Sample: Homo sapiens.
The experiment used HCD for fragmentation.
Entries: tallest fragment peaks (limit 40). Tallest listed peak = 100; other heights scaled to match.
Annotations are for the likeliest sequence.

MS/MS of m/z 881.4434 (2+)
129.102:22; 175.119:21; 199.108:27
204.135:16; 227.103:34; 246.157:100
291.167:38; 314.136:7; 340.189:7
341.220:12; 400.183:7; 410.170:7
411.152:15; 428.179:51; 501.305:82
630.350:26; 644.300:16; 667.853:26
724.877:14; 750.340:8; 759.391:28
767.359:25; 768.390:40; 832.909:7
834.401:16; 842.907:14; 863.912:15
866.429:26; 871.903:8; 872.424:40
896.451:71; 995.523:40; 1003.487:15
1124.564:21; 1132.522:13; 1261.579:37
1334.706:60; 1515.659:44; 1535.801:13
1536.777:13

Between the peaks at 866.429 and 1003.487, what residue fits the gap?
Peak-to-peak difference 137.058; matches histidine (H), residue mass 137.059.

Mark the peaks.
y2 204.135, y3 291.167, y5 501.305, y6 630.350, y7 759.391, y8 896.451, y9 995.523, y10 1124.564, y12 1334.706, y12^2 667.853, y13^2 724.877, y14^2 768.390, y15^2 832.909, b2 227.103, b3 314.136, b4 428.179, b7 767.359, b8 866.429, b9 1003.487, b10 1132.522, b11 1261.579, y1-18 129.102, b4-18 410.170, b4-17 411.152, b7-17 750.340, a2 199.108, a4 400.183, PLE internal 340.189

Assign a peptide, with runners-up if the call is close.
{"PESNPLEVHEEPLSGK": "99%"}

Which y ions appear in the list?
y2, y3, y5, y6, y7, y8, y9, y10, y12, y13, y14 and y15.

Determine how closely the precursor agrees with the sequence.
m/z (calc) = 881.4363; error = +8.0 ppm.

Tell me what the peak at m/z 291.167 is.
m/z 291.167 corresponds to y3, i.e. the last 3 residues (SGK), charge 1+.